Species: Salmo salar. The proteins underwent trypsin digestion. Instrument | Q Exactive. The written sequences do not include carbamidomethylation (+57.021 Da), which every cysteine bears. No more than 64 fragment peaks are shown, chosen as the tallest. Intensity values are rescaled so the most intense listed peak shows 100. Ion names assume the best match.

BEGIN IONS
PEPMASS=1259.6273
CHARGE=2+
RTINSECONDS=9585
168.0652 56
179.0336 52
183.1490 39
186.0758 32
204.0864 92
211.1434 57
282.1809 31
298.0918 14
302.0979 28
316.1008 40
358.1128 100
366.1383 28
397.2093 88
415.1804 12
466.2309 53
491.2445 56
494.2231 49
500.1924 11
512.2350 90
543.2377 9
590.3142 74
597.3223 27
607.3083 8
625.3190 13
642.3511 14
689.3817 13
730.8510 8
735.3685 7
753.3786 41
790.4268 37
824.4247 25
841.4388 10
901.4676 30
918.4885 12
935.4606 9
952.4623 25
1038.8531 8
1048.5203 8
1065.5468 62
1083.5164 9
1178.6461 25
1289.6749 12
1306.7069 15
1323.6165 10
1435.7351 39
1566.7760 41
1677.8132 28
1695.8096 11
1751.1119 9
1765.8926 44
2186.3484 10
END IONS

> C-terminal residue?
Residue: lysine (K).

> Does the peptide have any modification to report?
Modifications to report: none.

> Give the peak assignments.
y4+	491.2445
y5+ +V	590.3142
y6+ +V	689.3817
y7+ +T	790.4268
y8+ +Q	918.4885
y9+ +F	1065.5468
y10+ +L	1178.6461
y11+ +Q	1306.7069
y12+ +E	1435.7351
y13+ +M	1566.7760
y15+ +AQ	1765.8926
b2+ +PL	211.1434
b3+ +A	282.1809
b4+ +D	397.2093
b5+ +D	512.2350
b6+ +L	625.3190
b7+ +Q	753.3786
b8+ +A	824.4247
b9+ +Q	952.4623
b10+ +M	1083.5164
y8-NH3+	901.4676
y9-NH3+	1048.5203
y11-NH3+	1289.6749
y14-NH3+	1677.8132
b5-H2O+	494.2231
b6-H2O+	607.3083
b7-H2O+	735.3685
b9-NH3+	935.4606
a2+	183.1490
a6+	597.3223
internal-ADD	302.0979
internal-LADD	415.1804

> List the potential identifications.
PLADDLQAQMEQLFQTVVDQTK (very high)

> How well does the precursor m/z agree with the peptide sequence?
The theoretical m/z is 1259.6283, which gives an error of -0.8 ppm.

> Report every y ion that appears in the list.
y4, y5, y6, y7, y8, y9, y10, y11, y12, y13 and y15.

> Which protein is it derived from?
Type-4 ice-structuring protein LS-12 (AFP4, B5XDA4), residues 118 to 139.